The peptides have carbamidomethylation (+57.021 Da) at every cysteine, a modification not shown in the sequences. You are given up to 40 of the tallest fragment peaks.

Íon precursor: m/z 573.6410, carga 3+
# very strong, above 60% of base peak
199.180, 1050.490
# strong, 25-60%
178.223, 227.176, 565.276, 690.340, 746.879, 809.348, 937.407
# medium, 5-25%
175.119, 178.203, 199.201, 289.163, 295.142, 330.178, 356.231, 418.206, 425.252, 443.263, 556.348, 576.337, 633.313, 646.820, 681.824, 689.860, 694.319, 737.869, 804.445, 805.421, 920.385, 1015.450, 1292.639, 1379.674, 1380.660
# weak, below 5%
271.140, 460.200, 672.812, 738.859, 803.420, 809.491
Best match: LLISK(gg)LQDEFENR
Estimated confidence: 99%
Modified residues: a diglycine remnant of ubiquitin on K5; Chemical formula: C75H123N21O25; Mass error: +0.7 ppm; Matched intensity: 85%; Bonds covered: 12 of 12; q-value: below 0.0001; Protein's organism: Homo sapiens
Fragment ions:
ion	m/z
y1	175.119
a2	199.180
b2	227.176
y2	289.163
internal-SK(gg)	330.178
internal-K(gg)L	356.231
y3	418.206
internal-ISK(gg)-18	425.252
internal-ISK(gg)	443.263
y7-18^2	460.200
internal-LISK(gg)	556.348
y4	565.276
y9^2	646.820
y10-17^2	681.824
y10^2	690.340
y5	694.319
y11-18^2	737.869
y11^2	746.879
y12^2	803.420
y6	809.348
y7-17	920.385
y7	937.407
y8	1050.490
y9	1292.639
y10	1379.674

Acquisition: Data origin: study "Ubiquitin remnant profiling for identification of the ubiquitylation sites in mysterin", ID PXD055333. Source species: Homo sapiens. The sample: strain: HEK293T; material: cells; genotype: mysterin wild type overexpression; extract: K-ε-GG ubiquitin remnant peptide enrichment. Protease used: trypsin. The mass spectrometer used was Orbitrap Fusion Lumos, with HCD as the fragmentation method.